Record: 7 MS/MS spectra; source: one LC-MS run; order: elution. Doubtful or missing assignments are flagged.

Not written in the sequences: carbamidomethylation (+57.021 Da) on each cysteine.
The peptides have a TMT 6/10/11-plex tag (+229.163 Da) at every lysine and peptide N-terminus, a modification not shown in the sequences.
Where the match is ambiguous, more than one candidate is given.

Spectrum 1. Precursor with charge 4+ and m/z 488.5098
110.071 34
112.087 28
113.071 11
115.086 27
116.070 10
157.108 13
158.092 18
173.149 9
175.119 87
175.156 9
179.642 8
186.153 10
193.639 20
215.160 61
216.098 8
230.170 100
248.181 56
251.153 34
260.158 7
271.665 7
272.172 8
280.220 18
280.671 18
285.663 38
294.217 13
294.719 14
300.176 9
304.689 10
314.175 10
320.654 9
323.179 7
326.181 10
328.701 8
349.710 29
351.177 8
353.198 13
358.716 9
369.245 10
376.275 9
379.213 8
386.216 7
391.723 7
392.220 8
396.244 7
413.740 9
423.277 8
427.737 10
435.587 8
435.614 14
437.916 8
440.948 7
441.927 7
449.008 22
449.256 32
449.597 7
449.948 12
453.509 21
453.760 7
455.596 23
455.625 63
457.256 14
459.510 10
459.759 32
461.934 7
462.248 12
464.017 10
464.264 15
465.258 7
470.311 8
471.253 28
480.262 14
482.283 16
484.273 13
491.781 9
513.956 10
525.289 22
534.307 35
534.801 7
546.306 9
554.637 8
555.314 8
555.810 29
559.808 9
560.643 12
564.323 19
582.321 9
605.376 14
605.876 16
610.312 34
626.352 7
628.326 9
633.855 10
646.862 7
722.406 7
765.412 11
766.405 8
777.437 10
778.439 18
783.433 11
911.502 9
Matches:
- RDS[+79.9663]GVGASLTRPNRR | good
Explained intensity: 36%
Peak identities: y1 = 175.119 | y4(2+) = 271.665 | y5(2+) = 349.710 | y10(2+) = 564.323 | b1(2+) = 193.639 | b2(2+) = 251.153 | y1-H2O = 157.108 | y1-NH3 = 158.092 | y4-NH3 = 525.289 | y6-NH3(2+) = 391.723 | y8-NH3(2+) = 491.781 | y10-H2O(2+) = 555.314 | y10-NH3(2+) = 555.810 | y12-NH3(2+) = 633.855 | b2-NH3 = 484.273 | b3-H3PO4(2+) = 285.663 | b4-H3PO4(2+) = 314.175 | b6-H3PO4 = 783.433 | b6-H3PO4(2+) = 392.220 | b7-H3PO4(2+) = 427.737 | b8-H3PO4(2+) = 471.253 | precursor-H3PO4(4+) = 464.017 | int GAS = 216.098 | imm. R-NH3 = 112.087 | tag ion = 230.170 | precursor-H3PO4(4+)+i = 464.264

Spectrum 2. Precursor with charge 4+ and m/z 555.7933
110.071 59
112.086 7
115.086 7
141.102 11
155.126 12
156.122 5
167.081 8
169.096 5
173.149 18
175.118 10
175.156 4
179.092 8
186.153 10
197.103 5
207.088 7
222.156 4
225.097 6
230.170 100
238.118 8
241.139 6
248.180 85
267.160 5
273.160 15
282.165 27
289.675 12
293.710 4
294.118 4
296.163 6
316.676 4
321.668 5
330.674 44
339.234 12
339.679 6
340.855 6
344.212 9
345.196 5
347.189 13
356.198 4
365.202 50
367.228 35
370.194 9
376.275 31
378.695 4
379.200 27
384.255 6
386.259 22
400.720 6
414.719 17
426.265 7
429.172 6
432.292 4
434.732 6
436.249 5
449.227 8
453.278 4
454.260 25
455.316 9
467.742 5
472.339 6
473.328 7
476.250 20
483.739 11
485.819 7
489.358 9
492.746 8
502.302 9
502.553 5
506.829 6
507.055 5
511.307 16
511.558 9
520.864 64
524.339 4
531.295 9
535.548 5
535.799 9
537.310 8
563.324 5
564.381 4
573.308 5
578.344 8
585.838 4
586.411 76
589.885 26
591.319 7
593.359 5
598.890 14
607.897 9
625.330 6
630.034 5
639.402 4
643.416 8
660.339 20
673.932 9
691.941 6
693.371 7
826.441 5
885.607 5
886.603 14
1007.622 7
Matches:
- HSHS[+79.9663]PASS[+79.9663]PKPLK | fair
- HSHS[+79.9663]PAS[+79.9663]SPKPLK | speculative
Peak identities (first sequence): y1 = 376.275 | y2 = 489.358 | y3 = 586.411 | y3(2+) = 293.710 | y4(2+) = 472.339 | y5(2+) = 520.864 | b1 = 367.228 | b2 = 454.260 | b3 = 591.319 | b3(2+) = 296.163 | y7-H3PO4(2+) = 598.890 | b2-H2O = 436.249 | b3-H2O = 573.308 | b4-H3PO4 = 660.339 | b4-H3PO4(2+) = 330.674 | b5-H3PO4(2+) = 379.200 | b6-H3PO4(2+) = 414.719 | a1 = 339.234 | a2 = 426.265 | a3 = 563.324 | precursor-H3PO4(4+) = 531.295 | imm. H = 110.071 | tag ion = 230.170

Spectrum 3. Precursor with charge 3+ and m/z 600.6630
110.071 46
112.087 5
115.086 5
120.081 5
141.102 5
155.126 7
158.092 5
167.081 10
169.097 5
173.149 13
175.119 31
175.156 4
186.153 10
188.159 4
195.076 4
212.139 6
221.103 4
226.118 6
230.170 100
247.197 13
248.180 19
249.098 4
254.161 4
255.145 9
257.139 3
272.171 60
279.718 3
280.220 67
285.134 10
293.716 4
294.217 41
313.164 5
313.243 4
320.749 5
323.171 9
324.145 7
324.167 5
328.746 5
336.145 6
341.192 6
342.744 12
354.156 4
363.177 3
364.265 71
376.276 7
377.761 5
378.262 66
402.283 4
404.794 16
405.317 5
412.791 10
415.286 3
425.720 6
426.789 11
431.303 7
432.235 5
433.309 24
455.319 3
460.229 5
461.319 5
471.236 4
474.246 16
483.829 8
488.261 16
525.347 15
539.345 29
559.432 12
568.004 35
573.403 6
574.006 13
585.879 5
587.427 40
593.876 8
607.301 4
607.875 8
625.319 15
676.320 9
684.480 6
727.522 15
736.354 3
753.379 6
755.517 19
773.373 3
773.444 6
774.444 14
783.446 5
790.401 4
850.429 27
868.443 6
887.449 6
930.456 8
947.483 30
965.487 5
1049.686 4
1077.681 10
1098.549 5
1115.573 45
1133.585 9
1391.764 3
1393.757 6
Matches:
- KPAPPQHFS[+79.9663]PR | firm
Explained intensity: 60%
Peak identities: y1 = 175.119 | y2 = 272.171 | b1 = 587.427 | b1(2+) = 294.217 | b2 = 684.480 | b2(2+) = 342.744 | b3 = 755.517 | b3(2+) = 378.262 | b4(2+) = 426.789 | b6 = 1077.681 | b6(2+) = 539.345 | b7(2+) = 607.875 | y1-NH3 = 158.092 | y2-H2O = 254.161 | y2-NH3 = 255.145 | y3-H3PO4 = 341.192 | y4-H3PO4 = 488.261 | y5-H3PO4 = 625.319 | y5-H3PO4(2+) = 313.164 | y6-H3PO4 = 753.379 | y7-H3PO4 = 850.429 | y7-H3PO4(2+) = 425.720 | y8-H3PO4 = 947.483 | y8-H3PO4(2+) = 474.246 | y10-H3PO4 = 1115.573 | a1 = 559.432 | a3 = 727.522 | a6 = 1049.686 | precursor-H3PO4(3+) = 568.004 | int PA-CO = 141.102 | int PA = 169.097 | int PQ = 226.118 | int HF-CO = 257.139 | int HF = 285.134 | int PPQ = 323.171 | int PQH = 363.177 | int PPQH = 460.229 | int PPQHF = 607.301 | imm. H = 110.071 | imm. R-NH3 = 112.087 | imm. F = 120.081 | tag ion = 230.170

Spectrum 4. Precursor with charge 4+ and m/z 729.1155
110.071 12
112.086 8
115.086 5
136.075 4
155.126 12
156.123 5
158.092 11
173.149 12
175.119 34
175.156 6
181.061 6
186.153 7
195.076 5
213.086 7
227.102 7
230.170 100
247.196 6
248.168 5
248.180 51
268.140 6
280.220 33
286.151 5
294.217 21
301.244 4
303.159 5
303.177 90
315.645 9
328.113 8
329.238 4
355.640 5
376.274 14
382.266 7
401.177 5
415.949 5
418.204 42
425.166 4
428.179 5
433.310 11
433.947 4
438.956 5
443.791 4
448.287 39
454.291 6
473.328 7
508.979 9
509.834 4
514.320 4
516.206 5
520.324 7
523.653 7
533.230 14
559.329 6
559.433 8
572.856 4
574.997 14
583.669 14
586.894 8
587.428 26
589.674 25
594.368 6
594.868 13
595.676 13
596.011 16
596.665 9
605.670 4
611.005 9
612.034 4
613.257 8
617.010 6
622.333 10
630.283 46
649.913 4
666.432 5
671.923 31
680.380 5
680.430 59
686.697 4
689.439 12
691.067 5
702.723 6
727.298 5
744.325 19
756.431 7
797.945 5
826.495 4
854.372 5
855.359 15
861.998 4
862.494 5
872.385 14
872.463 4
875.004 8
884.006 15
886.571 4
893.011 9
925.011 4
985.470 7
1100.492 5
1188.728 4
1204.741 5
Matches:
- KPMKTS[+79.9663]PEM[+15.9949]DIQNPDDGAR | fair
- KPMKT[+79.9663]SPEM[+15.9949]DIQNPDDGAR | speculative
Peak identities (first sequence): y1 = 175.119 | y3 = 303.177 | y4 = 418.204 | y5 = 533.230 | y6 = 630.283 | y6(2+) = 315.645 | y7 = 744.325 | y8 = 872.385 | y9 = 985.470 | y10 = 1100.492 | b1 = 587.428 | b1(2+) = 294.217 | b4(2+) = 586.894 | y1-NH3 = 158.092 | y3-NH3 = 286.151 | y4-NH3 = 401.177 | y5-NH3 = 516.206 | y6-NH3 = 613.257 | y7-NH3 = 727.298 | y8-H2O = 854.372 | y8-NH3 = 855.359 | y8-NH3(2+) = 428.179 | b6-H3PO4(2+) = 671.923 | a1 = 559.433 | int PDD = 328.113 | imm. R-NH3 = 112.086 | tag ion = 230.170

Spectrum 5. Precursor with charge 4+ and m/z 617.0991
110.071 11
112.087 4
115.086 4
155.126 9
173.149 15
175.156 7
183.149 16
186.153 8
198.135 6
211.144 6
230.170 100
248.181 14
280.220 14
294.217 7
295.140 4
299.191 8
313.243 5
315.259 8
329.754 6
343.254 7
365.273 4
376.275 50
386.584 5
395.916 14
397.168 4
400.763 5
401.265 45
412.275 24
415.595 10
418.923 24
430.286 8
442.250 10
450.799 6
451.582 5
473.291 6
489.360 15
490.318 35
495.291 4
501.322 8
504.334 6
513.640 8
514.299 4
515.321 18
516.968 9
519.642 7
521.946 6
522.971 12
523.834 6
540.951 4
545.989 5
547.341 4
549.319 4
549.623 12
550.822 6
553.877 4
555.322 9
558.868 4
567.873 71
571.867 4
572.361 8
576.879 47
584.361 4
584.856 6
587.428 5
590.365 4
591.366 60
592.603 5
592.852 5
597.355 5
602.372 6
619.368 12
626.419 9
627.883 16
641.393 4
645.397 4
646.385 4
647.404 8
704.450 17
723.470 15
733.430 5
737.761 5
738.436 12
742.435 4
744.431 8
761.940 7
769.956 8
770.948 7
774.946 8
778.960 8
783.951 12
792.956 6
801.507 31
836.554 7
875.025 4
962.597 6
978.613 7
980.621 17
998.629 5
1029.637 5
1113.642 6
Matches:
- KVDVERS[+79.9663]PGGTPLTNK | firm
Explained intensity: 41%
Peak identities: y1 = 376.275 | y2 = 490.318 | y3 = 591.366 | y4 = 704.450 | y5 = 801.507 | y9 = 1113.642 | b1 = 587.428 | b1(2+) = 294.217 | b3(2+) = 401.265 | b4(2+) = 450.799 | b5 = 1029.637 | b5(2+) = 515.321 | b6(3+) = 395.916 | b7(3+) = 451.582 | b10(3+) = 521.946 | y2-NH3 = 473.291 | b6-H2O(2+) = 584.361 | b6-NH3(2+) = 584.856 | b7-H3PO4(2+) = 627.883 | b10-H3PO4(2+) = 733.430 | b11-H3PO4(2+) = 783.951 | precursor-H3PO4(4+) = 592.603 | imm. R-NH3 = 112.087 | tag ion = 230.170 | precursor-H3PO4(4+)+i = 592.852

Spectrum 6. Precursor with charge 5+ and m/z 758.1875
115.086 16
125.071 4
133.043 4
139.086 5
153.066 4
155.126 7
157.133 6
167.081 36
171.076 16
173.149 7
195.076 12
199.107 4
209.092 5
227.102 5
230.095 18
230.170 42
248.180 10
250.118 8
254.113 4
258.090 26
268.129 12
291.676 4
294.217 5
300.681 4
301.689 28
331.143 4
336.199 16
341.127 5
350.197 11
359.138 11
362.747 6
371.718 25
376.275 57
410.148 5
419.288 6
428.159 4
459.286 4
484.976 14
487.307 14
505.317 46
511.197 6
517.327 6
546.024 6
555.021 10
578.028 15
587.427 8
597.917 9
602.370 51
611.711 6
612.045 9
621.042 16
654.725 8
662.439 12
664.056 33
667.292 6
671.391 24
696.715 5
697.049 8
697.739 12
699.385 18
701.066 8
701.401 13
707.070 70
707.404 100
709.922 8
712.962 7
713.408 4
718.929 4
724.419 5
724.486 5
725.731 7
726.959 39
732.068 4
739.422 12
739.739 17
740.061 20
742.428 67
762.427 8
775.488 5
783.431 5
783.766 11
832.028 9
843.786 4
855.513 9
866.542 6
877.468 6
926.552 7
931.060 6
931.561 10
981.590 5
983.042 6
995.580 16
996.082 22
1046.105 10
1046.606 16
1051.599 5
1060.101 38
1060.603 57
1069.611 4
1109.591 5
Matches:
- KHIKEEPLS[+79.9663]EEEPCTSTAIAS[+79.9663]PEK | firm
Explained intensity: 49%
Peak identities: y1 = 376.275 | y2 = 505.317 | y3 = 602.370 | y3(2+) = 301.689 | b1 = 587.427 | b1(2+) = 294.217 | b2 = 724.486 | b2(2+) = 362.747 | b3(2+) = 419.288 | b4(2+) = 597.917 | b5(2+) = 662.439 | b6(2+) = 726.959 | b6(3+) = 484.976 | b7(2+) = 775.488 | b7(3+) = 517.327 | b8(2+) = 832.028 | b8(3+) = 555.021 | b11(3+) = 696.715 | y2-H2O = 487.307 | y4-H3PO4 = 671.391 | y4-H3PO4(2+) = 336.199 | y5-H3PO4 = 742.428 | y5-H3PO4(2+) = 371.718 | y6-H3PO4 = 855.513 | y7-H3PO4 = 926.552 | b9-H3PO4(2+) = 866.542 | b10-H3PO4(2+) = 931.060 | b11-H3PO4(2+) = 995.580 | b12-H3PO4(2+) = 1060.101 | int PCT-H2O = 341.127 | int PCT = 359.138 | imm. C(cam) = 133.043 | tag ion = 230.170 | b11(3+)+i = 697.049 | b10-H3PO4(2+)+i = 931.561 | b11-H3PO4(2+)+i = 996.082 | b12-H3PO4(2+)+i = 1060.603

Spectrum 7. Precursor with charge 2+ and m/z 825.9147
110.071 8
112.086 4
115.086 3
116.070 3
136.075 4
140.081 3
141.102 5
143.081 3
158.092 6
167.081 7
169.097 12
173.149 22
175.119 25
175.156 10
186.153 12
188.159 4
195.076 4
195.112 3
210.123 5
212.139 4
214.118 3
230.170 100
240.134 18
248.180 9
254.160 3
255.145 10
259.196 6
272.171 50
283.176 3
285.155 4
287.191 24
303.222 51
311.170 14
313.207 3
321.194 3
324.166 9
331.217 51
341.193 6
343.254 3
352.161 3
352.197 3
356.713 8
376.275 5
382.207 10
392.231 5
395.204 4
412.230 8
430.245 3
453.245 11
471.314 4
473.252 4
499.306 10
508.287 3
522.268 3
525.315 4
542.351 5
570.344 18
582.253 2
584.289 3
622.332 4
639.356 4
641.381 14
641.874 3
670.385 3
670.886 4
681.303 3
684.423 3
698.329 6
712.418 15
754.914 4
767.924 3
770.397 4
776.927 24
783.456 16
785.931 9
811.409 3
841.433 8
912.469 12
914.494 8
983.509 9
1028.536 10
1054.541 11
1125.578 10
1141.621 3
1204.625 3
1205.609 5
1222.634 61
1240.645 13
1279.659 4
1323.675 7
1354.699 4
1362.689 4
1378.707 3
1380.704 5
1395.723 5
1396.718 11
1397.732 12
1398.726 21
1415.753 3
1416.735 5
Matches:
- TPAAAAAMNLAS[+79.9663]PR | firm
Explained intensity: 66%
Peak identities: y1 = 175.119 | y2 = 272.171 | b1 = 331.217 | b3 = 499.306 | b4 = 570.344 | b5 = 641.381 | b6 = 712.418 | b7 = 783.456 | b8 = 914.494 | b9 = 1028.536 | b10 = 1141.621 | y1-NH3 = 158.092 | y2-H2O = 254.160 | y2-NH3 = 255.145 | y3-H3PO4 = 341.193 | y4-H3PO4 = 412.230 | y5-H3PO4 = 525.315 | y6-H3PO4 = 639.356 | y7-H3PO4 = 770.397 | y8-H3PO4 = 841.433 | y9-H3PO4 = 912.469 | y10-H3PO4 = 983.509 | y11-H3PO4 = 1054.541 | y12-H3PO4 = 1125.578 | y13-H3PO4 = 1222.634 | a1 = 303.222 | a3 = 471.314 | a4 = 542.351 | a6 = 684.423 | precursor-H3PO4(2+) = 776.927 | int AA-CO = 115.086 | int PA-CO = 141.102 | int AA = 143.081 | int PA = 169.097 | int AAA = 214.118 | int PAA = 240.134 | int AAAA = 285.155 | int PAAA = 311.170 | int PAAAA = 382.207 | int PAAAAA = 453.245 | imm. R-NH3 = 112.086 | tag ion = 230.170

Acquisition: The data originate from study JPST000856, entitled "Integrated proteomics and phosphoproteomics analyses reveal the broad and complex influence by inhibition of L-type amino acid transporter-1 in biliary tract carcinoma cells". The biological source of the sample is Homo sapiens. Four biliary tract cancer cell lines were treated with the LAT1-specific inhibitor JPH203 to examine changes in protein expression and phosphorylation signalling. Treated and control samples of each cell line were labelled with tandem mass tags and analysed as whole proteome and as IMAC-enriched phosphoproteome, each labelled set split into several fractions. Sample details: strain: HuCCT1; material: biliary tract cancer cells; extract: IMAC phosphopeptide enrichment. Cleaved with trypsin. Instrument: Q Exactive.